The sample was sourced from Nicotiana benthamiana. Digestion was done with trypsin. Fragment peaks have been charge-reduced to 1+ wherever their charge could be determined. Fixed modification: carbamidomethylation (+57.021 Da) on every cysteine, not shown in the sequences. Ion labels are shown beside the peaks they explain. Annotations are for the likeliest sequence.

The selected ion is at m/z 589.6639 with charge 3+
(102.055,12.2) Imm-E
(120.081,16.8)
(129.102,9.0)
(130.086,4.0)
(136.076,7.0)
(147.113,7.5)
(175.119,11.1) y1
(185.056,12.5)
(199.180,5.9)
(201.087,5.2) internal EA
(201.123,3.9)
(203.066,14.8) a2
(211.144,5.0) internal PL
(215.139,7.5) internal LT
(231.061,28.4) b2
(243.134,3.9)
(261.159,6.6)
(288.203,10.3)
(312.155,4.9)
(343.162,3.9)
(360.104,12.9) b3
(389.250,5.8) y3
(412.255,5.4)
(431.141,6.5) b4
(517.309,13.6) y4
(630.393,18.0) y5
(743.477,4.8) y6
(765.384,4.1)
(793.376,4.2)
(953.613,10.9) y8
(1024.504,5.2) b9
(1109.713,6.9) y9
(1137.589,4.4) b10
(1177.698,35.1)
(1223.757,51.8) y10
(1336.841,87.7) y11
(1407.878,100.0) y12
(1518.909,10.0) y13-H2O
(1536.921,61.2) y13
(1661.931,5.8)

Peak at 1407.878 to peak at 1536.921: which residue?
Gap: 129.043 | Match: glutamate (E) | Residue mass: 129.043

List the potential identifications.
DDEALNRPLILQLTR (confidence 99%)

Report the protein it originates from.
3'-N-debenzoyl-2'-deoxytaxol N-benzoyltransferase-like (LOC104238638, A0A1U7XP11, Nicotiana sylvestris), residues 130 to 144.

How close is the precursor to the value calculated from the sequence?
Theoretical m/z 589.6635; mass error +0.7 ppm.

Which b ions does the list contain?
b2, b3, b4, b9 and b10.

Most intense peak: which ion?
Peak at m/z 1407.878, assigned y12: the last 12 residues (ALNRPLILQLTR), charge 1+.